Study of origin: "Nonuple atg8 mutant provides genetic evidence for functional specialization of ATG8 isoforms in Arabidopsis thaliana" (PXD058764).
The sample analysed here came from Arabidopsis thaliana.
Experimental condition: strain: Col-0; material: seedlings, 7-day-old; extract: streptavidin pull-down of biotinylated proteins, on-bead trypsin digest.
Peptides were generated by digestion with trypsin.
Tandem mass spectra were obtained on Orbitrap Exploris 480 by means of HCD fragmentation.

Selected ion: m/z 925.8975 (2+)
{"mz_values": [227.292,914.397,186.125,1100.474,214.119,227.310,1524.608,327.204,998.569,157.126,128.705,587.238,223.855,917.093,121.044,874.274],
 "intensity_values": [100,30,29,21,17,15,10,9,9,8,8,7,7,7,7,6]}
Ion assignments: {"y8": 914.397, "y9 +W": 1100.474, "y12 +C(+45.99)QF": 1524.608, "b2 +NV": 214.119, "b3 +L": 327.204, "b5-NH3": 587.238, "a2": 186.125}
Suggested sequence: NVLC(+45.99)QFWGMDFTTDK
Est. probability: 0.90
Alternative assignments: nothing close
Chemical formula: C82H119N19O24S3
Calculated mass: 1849.7837 Da
Matched intensity: 43%
Bond coverage: 4 of 14
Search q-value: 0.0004
Protein's organism: Arabidopsis thaliana
Measured neutral mass: 1849.780 Da